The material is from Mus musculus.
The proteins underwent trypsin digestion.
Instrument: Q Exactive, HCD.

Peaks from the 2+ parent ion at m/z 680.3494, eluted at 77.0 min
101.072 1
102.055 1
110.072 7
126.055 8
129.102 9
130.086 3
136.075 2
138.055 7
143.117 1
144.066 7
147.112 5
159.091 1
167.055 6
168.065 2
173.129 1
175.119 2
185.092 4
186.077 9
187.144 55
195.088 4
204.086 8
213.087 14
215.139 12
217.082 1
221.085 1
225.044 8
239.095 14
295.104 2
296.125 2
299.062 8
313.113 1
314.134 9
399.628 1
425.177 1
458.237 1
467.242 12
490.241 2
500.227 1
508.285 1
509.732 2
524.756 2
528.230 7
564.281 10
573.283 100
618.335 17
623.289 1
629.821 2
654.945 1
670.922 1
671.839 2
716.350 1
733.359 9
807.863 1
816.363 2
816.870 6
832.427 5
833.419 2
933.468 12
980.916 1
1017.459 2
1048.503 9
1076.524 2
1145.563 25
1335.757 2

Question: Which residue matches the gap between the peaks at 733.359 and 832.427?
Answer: A difference of 99.068 is observed; it matches valine (V), residue mass 99.068.

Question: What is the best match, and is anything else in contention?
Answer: TLPDTVDWREK
P(correct): 99%

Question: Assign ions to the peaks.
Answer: 102.055 imm E | 129.102 y1-18 | 130.086 y1-17 | 147.112 y1 | 159.091 imm W | 185.092 internal-PD-28 | 187.144 a2 | 213.087 internal-PD | 215.139 b2 | 217.082 internal-DT | 296.125 internal-PDT-18 | 314.134 internal-PDT | 458.237 y7-18^2 | 467.242 y7^2 | 524.756 y8^2 | 528.230 internal-PDTVD | 564.281 y9-18^2 | 573.283 y9^2 | 618.335 y4 | 629.821 y10^2 | 671.839 precursor-17^2 | 733.359 y5 | 832.427 y6 | 933.468 y7 | 1048.503 y8 | 1145.563 y9

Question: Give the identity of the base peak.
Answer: The annotation at m/z 573.283 is y9^2, which stands for the last 9 residues (PDTVDWREK), charge 2+.